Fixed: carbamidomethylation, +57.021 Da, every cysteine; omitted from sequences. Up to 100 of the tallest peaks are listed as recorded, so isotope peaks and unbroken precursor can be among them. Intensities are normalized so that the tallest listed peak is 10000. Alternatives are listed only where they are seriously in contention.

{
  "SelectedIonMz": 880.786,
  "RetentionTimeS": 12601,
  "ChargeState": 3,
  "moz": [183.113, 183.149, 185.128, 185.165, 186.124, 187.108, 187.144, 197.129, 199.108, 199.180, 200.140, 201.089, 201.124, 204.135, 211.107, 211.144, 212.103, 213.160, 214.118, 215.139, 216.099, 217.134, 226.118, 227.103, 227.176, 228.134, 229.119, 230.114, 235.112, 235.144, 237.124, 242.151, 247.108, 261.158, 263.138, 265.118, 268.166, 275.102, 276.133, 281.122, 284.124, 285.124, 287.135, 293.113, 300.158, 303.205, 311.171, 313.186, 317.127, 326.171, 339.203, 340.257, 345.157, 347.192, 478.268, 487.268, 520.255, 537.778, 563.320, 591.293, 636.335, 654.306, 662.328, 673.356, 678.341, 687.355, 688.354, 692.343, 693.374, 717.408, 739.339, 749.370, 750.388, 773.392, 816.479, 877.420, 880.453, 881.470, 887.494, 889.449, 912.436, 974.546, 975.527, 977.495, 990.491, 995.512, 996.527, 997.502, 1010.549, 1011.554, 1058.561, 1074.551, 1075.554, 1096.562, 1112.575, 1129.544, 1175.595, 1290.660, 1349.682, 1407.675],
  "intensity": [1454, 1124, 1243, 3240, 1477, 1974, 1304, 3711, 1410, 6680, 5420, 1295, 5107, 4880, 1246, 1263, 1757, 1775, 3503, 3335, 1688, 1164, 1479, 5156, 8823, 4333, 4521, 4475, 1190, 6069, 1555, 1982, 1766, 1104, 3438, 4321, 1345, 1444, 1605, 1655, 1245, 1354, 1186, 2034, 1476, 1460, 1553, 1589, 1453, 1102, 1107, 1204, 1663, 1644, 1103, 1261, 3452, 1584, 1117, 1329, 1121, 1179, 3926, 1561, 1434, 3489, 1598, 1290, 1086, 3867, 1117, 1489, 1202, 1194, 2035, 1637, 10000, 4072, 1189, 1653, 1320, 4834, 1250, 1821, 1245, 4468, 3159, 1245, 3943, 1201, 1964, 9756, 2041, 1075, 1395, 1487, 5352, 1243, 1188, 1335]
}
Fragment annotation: 186.124 [y2-H2O]; 187.108 [y2-NH3]; 204.135 [y2]; 212.103 [int(TAG-H2O)]; 228.134 [int(GGI)]; 230.114 [int(TAG)]; 235.144 [a2]; 263.138 [b2]; 284.124 [int(PGE)]; 287.135 [int(TAGG)]; 300.158 [int(GEI)]; 303.205 [y3]; 520.255 [b4]; 537.778 [y10++]; 563.320 [y5]; 591.293 [b5]; 636.335 [y12-NH3++]; 678.341 [y6]; 692.343 [b6]; 877.420 [b9]; 977.495 [y9]; 990.491 [b10]; 1010.549 [y10-CH4SO]; 1011.554 [y10-CH4SO 13C]; 1074.551 [y10]; 1075.554 [y10 13C]; 1096.562 [y22++]; 1175.595 [y11]
Best hit: YVWAATAGGIFQSITPGEIDM(ox)IVGK (prob. 0.99)
Molecular formula: C121H186N28O36S; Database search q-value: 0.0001; Source protein: Profilin (PFN2, A0A674GRB4); Protein positions: 265-289; Protein's organism: Taeniopygia guttata; Observed mass: 2639.336 Da; Order not shown by the fragments: Y1-V2, A7-G9, F11-I14, G17-I19, M21-I22, G24-K25

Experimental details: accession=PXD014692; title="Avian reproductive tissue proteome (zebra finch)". Sample from Taeniopygia guttata. Conditions of this sample: run type: fraction series; extract: RIPA buffer protein extract, SDS-PAGE in-gel tryptic digest. Digest: trypsin. Data were collected with HCD fragmentation on Q Exactive.